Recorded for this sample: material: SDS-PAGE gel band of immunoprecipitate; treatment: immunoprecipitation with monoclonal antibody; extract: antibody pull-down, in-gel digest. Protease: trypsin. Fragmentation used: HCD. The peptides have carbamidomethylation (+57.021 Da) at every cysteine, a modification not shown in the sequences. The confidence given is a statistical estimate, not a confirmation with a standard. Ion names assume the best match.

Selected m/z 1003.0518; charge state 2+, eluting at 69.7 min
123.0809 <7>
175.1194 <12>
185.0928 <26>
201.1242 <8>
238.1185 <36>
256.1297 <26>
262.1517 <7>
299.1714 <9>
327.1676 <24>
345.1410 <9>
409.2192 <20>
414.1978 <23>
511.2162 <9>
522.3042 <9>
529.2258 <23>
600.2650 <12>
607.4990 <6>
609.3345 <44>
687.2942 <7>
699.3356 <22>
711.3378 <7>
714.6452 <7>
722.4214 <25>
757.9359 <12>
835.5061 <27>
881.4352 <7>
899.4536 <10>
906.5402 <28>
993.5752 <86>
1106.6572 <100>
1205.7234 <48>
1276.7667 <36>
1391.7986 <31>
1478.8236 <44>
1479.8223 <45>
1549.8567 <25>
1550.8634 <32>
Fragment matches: y1 (175.1194) | internal-SP (185.0928) | b2 (201.1242) | internal-PSA-H2O (238.1185) | internal-PSA (256.1297) | y2 (262.1517) | internal-PSAA (327.1676) | internal-AASD (345.1410) | y3 (409.2192) | internal-PSAAS (414.1978) | y4 (522.3042) | internal-PSAASD (529.2258) | y5 (609.3345) | b8-H2O (711.3378) | y6 (722.4214) | y7 (835.5061) | b10-H2O (881.4352) | b10 (899.4536) | y8 (906.5402) | y9 (993.5752) | y10 (1106.6572) | y11 (1205.7234) | y12 (1276.7667) | y13 (1391.7986) | y14 (1478.8236) | y14 isotope (1479.8223) | y15 (1549.8567) | y15 isotope (1550.8634)
Best hit: LSPSAASDAVLSALLSIFSR
Confidence: 99%
Elemental formula: C89H149N23O29
From protein: Integrator complex subunit 1 (INTS1, Q8N201)
Protein positions: 1107-1126
Neutral mass: 2004.089 Da